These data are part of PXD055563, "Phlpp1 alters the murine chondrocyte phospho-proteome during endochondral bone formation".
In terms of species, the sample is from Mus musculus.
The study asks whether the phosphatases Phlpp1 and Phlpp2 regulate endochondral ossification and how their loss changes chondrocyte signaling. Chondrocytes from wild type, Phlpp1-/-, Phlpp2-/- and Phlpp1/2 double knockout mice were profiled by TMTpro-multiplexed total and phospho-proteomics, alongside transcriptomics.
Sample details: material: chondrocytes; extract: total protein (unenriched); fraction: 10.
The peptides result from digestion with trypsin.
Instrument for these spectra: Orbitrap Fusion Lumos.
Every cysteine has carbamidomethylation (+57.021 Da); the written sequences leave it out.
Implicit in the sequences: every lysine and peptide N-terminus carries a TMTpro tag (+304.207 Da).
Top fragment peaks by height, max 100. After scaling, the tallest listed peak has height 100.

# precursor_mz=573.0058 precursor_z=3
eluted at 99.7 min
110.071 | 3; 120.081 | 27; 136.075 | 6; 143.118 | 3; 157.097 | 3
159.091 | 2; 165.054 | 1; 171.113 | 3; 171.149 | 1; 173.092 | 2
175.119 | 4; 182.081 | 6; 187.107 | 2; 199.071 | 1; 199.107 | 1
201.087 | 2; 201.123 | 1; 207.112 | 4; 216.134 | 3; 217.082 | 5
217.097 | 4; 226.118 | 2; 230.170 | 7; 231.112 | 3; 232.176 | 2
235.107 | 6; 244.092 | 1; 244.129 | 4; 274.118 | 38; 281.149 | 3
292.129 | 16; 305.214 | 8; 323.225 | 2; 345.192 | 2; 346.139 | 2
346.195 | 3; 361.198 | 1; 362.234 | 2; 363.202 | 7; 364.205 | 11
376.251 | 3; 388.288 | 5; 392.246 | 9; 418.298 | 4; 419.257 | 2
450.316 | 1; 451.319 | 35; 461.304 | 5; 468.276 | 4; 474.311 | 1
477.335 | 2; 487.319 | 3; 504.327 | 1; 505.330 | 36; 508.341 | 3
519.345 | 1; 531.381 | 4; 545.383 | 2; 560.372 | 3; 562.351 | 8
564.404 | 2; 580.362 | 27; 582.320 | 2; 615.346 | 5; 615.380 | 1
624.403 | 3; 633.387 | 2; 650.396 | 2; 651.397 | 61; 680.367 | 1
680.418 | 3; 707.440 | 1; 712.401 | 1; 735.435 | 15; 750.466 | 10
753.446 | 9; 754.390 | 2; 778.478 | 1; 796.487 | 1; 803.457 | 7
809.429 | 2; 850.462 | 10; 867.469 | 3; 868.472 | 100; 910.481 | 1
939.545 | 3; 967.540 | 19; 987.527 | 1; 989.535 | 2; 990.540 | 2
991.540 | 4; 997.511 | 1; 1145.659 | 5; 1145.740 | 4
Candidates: {"SLFTDVVAEK": "firm, 99%"}
PTMs: only the fixed ones
Monoisotopic mass: 1715.9955 Da
Precursor mass error: +0.1 ppm
Matched intensity: 62%
Bond coverage: 8 of 9
Protein's organism: Bos taurus
Precursor neutral mass: 1715.996 Da
Order not fixed by the main ion series: F3-T4
Peak identities:
451.319	y1
580.362	y2
651.397	y3
750.466	y4
392.246	b1
505.330	b2
753.446	b4
868.472	b5
967.540	b6
562.351	y2-H2O
633.387	y3-H2O
487.319	b2-H2O
735.435	b4-H2O
850.462	b5-H2O
477.335	a2
624.403	a3
939.545	a6
143.118	int VA-CO
171.113	int VA
173.092	int AE-CO
199.071	int TD-H2O
201.087	int AE
217.082	int TD
120.081	immonium F
305.214	tag ion